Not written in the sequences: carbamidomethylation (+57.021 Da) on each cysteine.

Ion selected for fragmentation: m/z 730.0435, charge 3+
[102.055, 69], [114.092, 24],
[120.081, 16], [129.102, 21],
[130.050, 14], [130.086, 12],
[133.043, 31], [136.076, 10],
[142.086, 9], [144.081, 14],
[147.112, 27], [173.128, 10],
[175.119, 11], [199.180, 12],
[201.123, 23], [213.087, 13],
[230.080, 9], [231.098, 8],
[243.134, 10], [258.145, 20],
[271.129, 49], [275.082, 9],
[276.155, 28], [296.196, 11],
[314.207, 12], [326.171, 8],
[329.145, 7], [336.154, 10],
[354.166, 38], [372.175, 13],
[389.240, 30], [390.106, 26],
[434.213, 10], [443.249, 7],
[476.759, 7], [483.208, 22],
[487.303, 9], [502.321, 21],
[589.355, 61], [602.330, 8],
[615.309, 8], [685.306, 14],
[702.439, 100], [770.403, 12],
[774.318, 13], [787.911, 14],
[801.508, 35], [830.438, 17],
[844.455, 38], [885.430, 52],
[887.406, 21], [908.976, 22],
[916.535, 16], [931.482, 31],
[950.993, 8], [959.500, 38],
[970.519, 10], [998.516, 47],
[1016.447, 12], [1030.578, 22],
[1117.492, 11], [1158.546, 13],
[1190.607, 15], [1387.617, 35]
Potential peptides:
* [+27.9949]-IETELRDICNDVLSLLEK - 85%
* something else - 15%
Modifications: formylation on the N-terminus
Molecular formula: C93H158N24O34S
Monoisotopic mass: 2187.1093 Da
Mass error: -0.3 ppm
Bonds covered: 17 of 17
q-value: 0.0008
Source protein: 14-3-3 protein zeta/delta (Ywhaz, P63101)
Species: Mus musculus
Observed mass: 2187.109 Da
Residues whose order the peaks leave open: none
Marked peaks:
ion	m/z
Imm-E	102.055
a1	114.092
y1-H2O	129.102
y1-NH3	130.086
Imm-C(cam)	133.043
b1	142.086
y1	147.112
LS-CO internal	173.128
LS internal	201.123
ET-H2O internal	213.087
ET internal	231.098
a2	243.134
y2-H2O	258.145
b2	271.129
CN internal	275.082
y2	276.155
LSL-H2O internal	296.196
LSL internal	314.207
NDV internal	329.145
b3-H2O	354.166
b3	372.175
y3	389.240
CND internal	390.106
b7-H2O^2	434.213
SLLE internal	443.249
b4-H2O	483.208
y4	502.321
y5	589.355
b11-H2O^2	685.306
y6	702.439
b6	770.403
y13^2	787.911
y7	801.508
y14^2	844.455
b7	885.430
y15^2	908.976
y8	916.535
y16-NH3^2	950.993
y16^2	959.500
a8	970.519
b8	998.516
y9	1030.578
b9	1158.546
y10	1190.607
b11	1387.617

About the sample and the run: Sample from Mus musculus. Sample details: genotype: wild type; material: forebrain; extract: integral membrane fraction (carbonate-extracted); time: adult. Enzymatic digestion was performed using trypsin.